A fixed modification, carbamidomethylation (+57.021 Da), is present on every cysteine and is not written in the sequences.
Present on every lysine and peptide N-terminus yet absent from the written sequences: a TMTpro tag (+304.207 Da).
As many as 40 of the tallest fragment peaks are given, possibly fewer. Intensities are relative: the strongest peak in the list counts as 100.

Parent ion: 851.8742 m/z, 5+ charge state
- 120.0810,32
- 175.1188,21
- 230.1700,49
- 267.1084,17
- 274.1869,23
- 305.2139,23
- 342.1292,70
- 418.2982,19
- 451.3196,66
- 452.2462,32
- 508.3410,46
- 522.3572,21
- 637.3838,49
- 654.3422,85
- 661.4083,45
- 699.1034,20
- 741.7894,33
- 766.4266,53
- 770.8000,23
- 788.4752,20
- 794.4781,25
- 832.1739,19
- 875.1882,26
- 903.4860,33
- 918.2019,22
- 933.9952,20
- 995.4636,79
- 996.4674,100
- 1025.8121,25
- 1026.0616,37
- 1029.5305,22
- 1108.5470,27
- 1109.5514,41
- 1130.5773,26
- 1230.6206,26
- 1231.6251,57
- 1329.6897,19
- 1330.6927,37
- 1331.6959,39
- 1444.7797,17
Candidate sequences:
  KQLEAEKLELQSALEEAEASLEHEEGK	0.98
Modified residues: only the fixed ones
Calculated monoisotopic mass: 4254.3377 Da
Precursor mass error: -0.7 ppm
Bonds covered: 13 of 26
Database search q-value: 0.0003
Source protein: Myosin-7 (Myh7, Q91Z83)
Residues: 1531-1557
Organism: Mus musculus
Marked peaks:
mz,ion
305.2139,cleaved tag
451.3196,y1
452.2462,y5++
508.3410,y2
637.3838,y3
661.4083,b9+++
699.1034,b10+++
741.7894,b11+++
766.4266,y4
770.8000,b12+++
794.4781,b13+++
832.1739,b14+++
875.1882,b15+++
903.4860,y5
918.2019,b16+++
Likely co-fragmented peptide: DFSPEDIIVTTFNNHIEVR [z=3] - y1 175.1188, y2 274.1869, b3 654.3422, b6 995.4636, b7 1108.5470, y10 1230.6206, y11 1329.6897

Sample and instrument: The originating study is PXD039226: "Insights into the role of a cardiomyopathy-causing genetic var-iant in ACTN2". Origin (species): Mus musculus. The sample: strain: C57BL/6J; material: embryonic heart ventricle; time: embryonic day 15.5; multiplexed genotypes: wild type and homozygous Actn2 p.Met228Thr (6 each). enzyme=trypsin. Acquisition instrument: Q Exactive HF.